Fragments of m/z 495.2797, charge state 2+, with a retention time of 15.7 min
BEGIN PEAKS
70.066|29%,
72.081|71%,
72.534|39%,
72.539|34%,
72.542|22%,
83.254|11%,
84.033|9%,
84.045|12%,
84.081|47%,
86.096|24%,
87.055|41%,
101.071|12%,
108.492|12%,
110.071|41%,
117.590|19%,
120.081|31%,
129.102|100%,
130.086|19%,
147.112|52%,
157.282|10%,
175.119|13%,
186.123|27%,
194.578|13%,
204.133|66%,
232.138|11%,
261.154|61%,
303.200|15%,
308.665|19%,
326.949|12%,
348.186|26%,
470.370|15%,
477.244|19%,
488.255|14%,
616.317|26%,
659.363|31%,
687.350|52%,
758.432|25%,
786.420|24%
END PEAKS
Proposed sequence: RLSMQAVGK (prob. 0.99)
Chemical formula: C41H76N14O12S; Intensity explained: 58%; Cleavages seen: 5 of 8; Protein: DNA2/NAM7 helicase helicase domain-containing protein (NITMOv2_0128, A0A0K2G6J9); Residues: 321-329; Protein's organism: Nitrospira moscoviensis; Neutral mass: 988.545 Da
Ions assigned: imm V = 72.081; imm Q-NH3 = 84.045; imm K-NH3 = 84.081; imm L/I = 86.096; imm Q = 101.071; y(1)-H2O = 129.102; y(1)-NH3 = 130.086; y(1) = 147.112; y(2)-H2O = 186.123; y(2) = 204.133; y(3) = 303.200; b(5)^2 = 308.665; b(4) = 488.255; b(5) = 616.317; a(6) = 659.363; b(6) = 687.350; a(7) = 758.432; b(7) = 786.420

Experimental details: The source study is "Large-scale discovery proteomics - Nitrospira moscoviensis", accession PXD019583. The material is from Nitrospira moscoviensis. Soluble proteins: bead/sonication lysis, TCA precipitation, urea, DTT/IAM, trypsin, high pH RP fractionation (8 fractions). Membranes: French press, ultracentrifugation, DDM solubilisation, LysC/trypsin/chymotrypsin digests, Oasis HLB. Nano-LC DDA on Q Exactive Plus, duplicate injections. Sample details: run type: fraction series; strain: M-1; genome: NZ_CP011801.1; material: cells; medium: NOB mineral salts medium with nitrite; setting: membrane bioreactor, steady state; extract: soluble protein fraction, high pH reversed-phase fractionated; fraction: high pH fraction 4. The enzyme used for digestion was trypsin.